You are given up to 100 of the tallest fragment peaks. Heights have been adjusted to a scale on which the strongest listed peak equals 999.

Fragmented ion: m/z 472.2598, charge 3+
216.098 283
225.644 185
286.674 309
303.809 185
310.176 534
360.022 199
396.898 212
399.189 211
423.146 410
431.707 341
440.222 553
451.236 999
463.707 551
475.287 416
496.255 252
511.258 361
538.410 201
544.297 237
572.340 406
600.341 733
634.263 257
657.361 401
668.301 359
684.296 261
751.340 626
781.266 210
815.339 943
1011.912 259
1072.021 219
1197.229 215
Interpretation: TNLRPSSSPSGAIK
Probability: 90%
Other candidates: n/a
Modifications: none
Elemental formula: C59H103N19O21
Share of listed intensity explained: 22%
Backbone bonds with an ion: 4 of 13
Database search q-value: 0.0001
Protein: Protein EFR3 (CTHT_0008180, G0RZZ6)
Location: 922-935
Organism: Chaetomium thermophilum
Observed mass: 1413.758 Da
Annotated peaks: 600.341 y12++, 475.287 y5+, 572.340 y6+, 657.361 y13++, 286.674 y6++, 216.098 b2+
Further peaks fit a co-eluting peptide: KM[+15.9949]GDWYK, 2+, precursor 472.22. Ions: 310.176 y2+, 496.255 y3+, 634.263 b5+, 668.301 y5+, 815.339 y6+

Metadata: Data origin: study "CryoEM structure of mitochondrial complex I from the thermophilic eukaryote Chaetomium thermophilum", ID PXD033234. The sample originates from Thermochaetoides thermophila. Peptides were generated by digestion with trypsin. Fragment spectra were generated by HCD and measured on Orbitrap Fusion Lumos.